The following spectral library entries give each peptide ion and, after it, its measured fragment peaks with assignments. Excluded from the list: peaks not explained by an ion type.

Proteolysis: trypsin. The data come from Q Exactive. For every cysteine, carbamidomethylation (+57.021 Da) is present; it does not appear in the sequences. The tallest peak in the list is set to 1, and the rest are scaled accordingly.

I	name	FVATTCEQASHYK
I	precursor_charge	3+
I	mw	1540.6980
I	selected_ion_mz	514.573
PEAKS
1. 110.072,0.11 "H immonium"
2. 120.081,1.00 "F immonium"
3. 129.102,0.23 "y1-H2O"
4. 130.087,0.12 "y1-NH3"
5. 133.043,0.07 "C(cam) immonium"
6. 136.076,0.06 "Y immonium"
7. 143.118,0.02 "VA-CO internal"
8. 145.097,0.08 "AT-CO internal"
9. 147.077,0.02 "y2-NH3(2+)"
10. 147.113,0.14 "y1"
11. 155.082,0.02 "AT-H2O internal"
12. 171.113,0.04 "VA internal"
13. 173.092,0.06 "AT internal"
14. 175.108,0.02 "TT-CO internal"
15. 203.103,0.01 "TT internal"
16. 219.150,0.47 "a2"
17. 225.099,0.02 "SH internal"
18. 234.091,0.01 "TC-CO internal"
19. 244.075,0.01 "TC-H2O internal"
20. 247.144,0.10 "b2"
21. 262.086,0.03 "TC internal"
22. 290.080,0.02 "CE internal"
23. 301.131,0.01 "HY internal"
24. 310.176,0.07 "y2"
25. 434.171,0.01 "ATTC internal"
26. 447.235,0.02 "y3"
27. 534.268,0.06 "y4"
28. 605.304,0.04 "y5"
29. 716.335,0.02 "y6-NH3"
30. 733.363,0.05 "y6"
31. 844.399,0.01 "y7-H2O"
32. 862.406,0.06 "y7"
33. 1022.437,0.07 "y8"
34. 1123.480,0.06 "y9"
Conf.: very strong, 99%

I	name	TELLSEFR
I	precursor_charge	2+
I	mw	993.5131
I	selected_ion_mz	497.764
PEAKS
1. 74.061,0.14 "a1"
2. 84.045,0.11 "E-H2O immonium"
3. 86.097,1.00 "L/I immonium"
4. 102.056,0.10 "E immonium"
5. 120.081,0.34 "F immonium"
6. 157.109,0.02 "y1-H2O"
7. 158.093,0.02 "y1-NH3"
8. 175.119,0.13 "y1"
9. 199.181,0.19 "LL-CO internal"
10. 201.124,0.02 "LS internal"
11. 203.103,0.47 "a2"
12. 213.087,0.02 "b2-H2O"
13. 227.175,0.03 "LL internal"
14. 231.098,0.52 "b2"
15. 305.161,0.03 "y2-NH3"
16. 322.188,0.16 "y2"
17. 344.182,0.07 "b3"
18. 451.230,0.02 "y3"
19. 538.262,0.25 "y4"
20. 633.334,0.02 "y5-H2O"
21. 651.346,0.22 "y5"
22. 764.430,0.33 "y6"
Conf.: very strong, 98%